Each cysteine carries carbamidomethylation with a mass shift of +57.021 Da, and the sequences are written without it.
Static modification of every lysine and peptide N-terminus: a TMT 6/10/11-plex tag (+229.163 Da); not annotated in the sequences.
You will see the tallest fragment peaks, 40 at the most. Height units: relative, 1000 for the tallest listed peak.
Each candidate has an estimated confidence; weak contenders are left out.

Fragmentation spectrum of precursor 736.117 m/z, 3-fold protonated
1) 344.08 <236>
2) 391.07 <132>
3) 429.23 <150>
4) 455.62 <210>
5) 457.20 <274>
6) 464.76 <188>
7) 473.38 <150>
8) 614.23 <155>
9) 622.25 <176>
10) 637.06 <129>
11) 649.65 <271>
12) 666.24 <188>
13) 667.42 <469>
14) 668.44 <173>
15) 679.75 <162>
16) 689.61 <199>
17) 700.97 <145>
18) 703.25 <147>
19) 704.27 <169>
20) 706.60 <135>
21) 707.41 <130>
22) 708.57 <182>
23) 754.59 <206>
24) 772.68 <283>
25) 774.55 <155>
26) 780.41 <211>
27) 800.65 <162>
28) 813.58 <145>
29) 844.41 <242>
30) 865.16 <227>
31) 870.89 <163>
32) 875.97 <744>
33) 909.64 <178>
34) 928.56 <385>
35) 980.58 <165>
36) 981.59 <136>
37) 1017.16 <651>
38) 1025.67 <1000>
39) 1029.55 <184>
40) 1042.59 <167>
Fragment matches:
y14^2: 875.97
b4: 667.42
y6: 928.56
b2: 457.20
y10^2: 649.65
b1: 344.08
b5 or b13^2: 780.41
y6^2: 464.76
b6: 909.64
b4 iso1: 668.44
y7: 1042.59
b7: 980.58
a2: 429.23
Match: NLPIIEALANPALKDR
Confidence: firm, 99%
Modified residues: only the fixed ones | Elemental formula: C94[13C]8H174N24[15N]2O27 | Calculated mass: 2205.3251 Da | Cleavages seen: 7 of 15 | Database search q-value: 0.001 | Protein's organism: Pelagomonas calceolata | Neutral mass: 2205.329 Da

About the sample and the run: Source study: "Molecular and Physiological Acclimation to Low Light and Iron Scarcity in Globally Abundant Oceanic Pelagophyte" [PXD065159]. Organism of origin: Pelagomonas calceolata. Experimental condition: strain: CCMP1756; material: cells; medium: Aquil synthetic seawater; mixed conditions: iron replete, deplete and resupply at high and low light, day and night, plus pooled reference; fraction: 3. The peptides result from digestion with trypsin. MS instrument: LTQ Orbitrap Velos | fragmentation: CID. Fragments were measured at unit resolution, so match them within 0.5 m/z.